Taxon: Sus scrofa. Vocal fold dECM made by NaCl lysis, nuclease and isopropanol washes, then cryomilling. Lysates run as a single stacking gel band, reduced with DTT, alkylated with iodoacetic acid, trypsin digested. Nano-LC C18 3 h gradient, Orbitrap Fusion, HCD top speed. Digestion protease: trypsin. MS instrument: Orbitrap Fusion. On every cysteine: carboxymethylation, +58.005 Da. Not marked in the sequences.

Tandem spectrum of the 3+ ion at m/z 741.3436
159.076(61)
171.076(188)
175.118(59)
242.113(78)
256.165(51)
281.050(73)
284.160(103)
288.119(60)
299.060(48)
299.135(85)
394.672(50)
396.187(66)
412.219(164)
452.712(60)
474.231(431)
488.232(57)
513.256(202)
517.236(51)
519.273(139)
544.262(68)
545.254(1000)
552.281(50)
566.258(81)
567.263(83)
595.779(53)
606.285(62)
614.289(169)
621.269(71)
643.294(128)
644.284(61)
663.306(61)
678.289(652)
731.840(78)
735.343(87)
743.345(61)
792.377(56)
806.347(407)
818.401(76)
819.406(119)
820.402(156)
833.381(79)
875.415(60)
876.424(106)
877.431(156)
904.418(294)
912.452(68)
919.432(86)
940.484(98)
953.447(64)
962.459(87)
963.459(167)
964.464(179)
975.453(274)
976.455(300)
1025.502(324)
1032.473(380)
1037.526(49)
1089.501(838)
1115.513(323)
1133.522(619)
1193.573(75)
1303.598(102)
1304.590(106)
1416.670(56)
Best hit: GP[Oxidation]AGPP[Oxidation]GPP[Oxidation]GAAGTP[Oxidation]GLQGM[Oxidation]P[Oxidation]GER (moderate, 70%); something unlisted (very low, 30%)
Marked peaks: GT internal at 159.076, b(2) at 171.076, y(1) at 175.118, b(3) at 242.113, P[Oxidation]GL internal at 284.160, b(4) at 299.135, y(7)-H2O^2 at 394.672, b(5) at 396.187, P[Oxidation]GLQ internal at 412.219, y(4) at 474.231, y(10)-CH4SO^2 at 513.256, y(10)^2 at 545.254, b(7) at 566.258, y(11)^2 at 595.779, y(6)-CH4SO at 614.289, y(5) at 621.269, b(8) at 663.306, y(6) at 678.289, p-H2O^3 at 735.343, y(7) at 806.347, b(10) at 833.381, a(11) at 876.424, b(11) at 904.418, y(9)-CH4SO at 912.452, y(8) at 919.432, y(20)-H2O^2 at 953.447, y(20)^2 at 962.459, b(12) at 975.453, y(9) at 976.455, y(10)-CH4SO at 1025.502, b(13) at 1032.473, y(10) at 1089.501, b(14)-H2O at 1115.513, b(14) at 1133.522, b(16) at 1303.598, b(17) at 1416.670